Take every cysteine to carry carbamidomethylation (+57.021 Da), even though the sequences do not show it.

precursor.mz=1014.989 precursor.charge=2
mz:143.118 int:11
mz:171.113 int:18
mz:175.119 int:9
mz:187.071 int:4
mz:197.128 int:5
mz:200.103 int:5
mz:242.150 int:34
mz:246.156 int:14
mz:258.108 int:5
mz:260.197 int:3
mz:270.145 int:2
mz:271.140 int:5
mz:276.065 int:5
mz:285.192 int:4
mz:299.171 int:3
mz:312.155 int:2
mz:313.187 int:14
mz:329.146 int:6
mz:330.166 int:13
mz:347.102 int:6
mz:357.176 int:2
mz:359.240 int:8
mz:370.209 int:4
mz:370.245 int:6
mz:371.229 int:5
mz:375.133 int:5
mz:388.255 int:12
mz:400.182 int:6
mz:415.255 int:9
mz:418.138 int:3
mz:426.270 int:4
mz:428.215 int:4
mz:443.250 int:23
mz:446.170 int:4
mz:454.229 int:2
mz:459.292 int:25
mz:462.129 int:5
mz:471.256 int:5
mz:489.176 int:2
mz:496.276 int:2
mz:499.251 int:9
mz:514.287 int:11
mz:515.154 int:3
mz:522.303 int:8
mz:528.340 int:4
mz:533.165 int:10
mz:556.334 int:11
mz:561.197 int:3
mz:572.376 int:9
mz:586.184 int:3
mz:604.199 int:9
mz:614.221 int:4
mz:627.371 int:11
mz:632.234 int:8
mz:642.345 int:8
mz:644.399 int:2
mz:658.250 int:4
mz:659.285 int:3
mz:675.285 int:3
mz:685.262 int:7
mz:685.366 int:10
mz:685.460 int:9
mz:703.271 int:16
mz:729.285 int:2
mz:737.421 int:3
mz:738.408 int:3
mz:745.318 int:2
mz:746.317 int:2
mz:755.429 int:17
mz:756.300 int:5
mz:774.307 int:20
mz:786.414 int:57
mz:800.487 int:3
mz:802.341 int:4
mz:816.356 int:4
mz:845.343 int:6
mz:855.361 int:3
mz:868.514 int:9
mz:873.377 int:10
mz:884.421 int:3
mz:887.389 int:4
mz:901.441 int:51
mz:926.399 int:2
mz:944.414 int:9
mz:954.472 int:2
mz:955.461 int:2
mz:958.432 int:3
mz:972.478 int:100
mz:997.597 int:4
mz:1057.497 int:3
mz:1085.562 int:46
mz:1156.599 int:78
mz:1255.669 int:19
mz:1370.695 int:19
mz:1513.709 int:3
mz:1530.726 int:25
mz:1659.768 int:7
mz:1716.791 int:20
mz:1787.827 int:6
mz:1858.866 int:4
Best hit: AVAAGECDVAIAN(deam)TYYIAR (99%)
Modifications: deamidation on N13
Formula: C88H137N23O30S
Calculated mass: 2027.9622 Da
Share of listed intensity explained: 68%
Bond coverage: 17 of 18
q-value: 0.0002
Protein's organism: Cupriavidus necator
Observed mass: 2027.963 Da
Identified fragments:
972.478 → y8
1156.599 → y10
786.414 → y6
901.441 → y7
1085.562 → y9
242.150 → b3
1530.726 → y13
1716.791 → y15
774.307 → b8
1370.695 → y12
1255.669 → y11
171.113 → b2
313.187 → b4
246.156 → y2
143.118 → a2
685.366 → y5
873.377 → b9
944.414 → b10
175.119 → y1
499.251 → b6
359.240 → y3
522.303 → y4
1659.768 → y14
329.146 → int(AAGE)
1787.827 → y16
347.102 → int(GEC)
462.129 → int(GECD)
756.300 → b8-H2O
200.103 → int(AAG)
276.065 → int(CD)
258.108 → int(AGE)
375.133 → int(CDV)
471.256 → a6
446.170 → int(CDVA)
285.192 → a4
187.071 → int(GE)
370.209 → b5
1858.866 → y17
855.361 → b9-H2O
1057.497 → b11
299.171 → int(VAAG)
418.138 → int(AGEC)
659.285 → b7
884.421 → y7-NH3
1513.709 → y13-NH3
954.472 → y8-H2O
746.317 → a8
926.399 → b10-H2O

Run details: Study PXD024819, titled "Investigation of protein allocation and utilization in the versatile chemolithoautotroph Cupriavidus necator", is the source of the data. Species of origin: Cupriavidus necator H16. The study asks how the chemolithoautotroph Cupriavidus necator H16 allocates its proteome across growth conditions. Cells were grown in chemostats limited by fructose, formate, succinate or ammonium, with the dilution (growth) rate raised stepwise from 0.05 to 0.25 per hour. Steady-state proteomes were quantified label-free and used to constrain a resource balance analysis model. The sample: strain: H16 (DSM 428); genome: GCA_000009285.2; material: whole cells; setting: chemostat steady state; medium: minimal medium, ammonium limitation (fructose carbon source); dilution rate: 0.25 per hour. Proteolysis: trypsin. The fragmentation method was HCD, and the measurements were made on Q Exactive HF.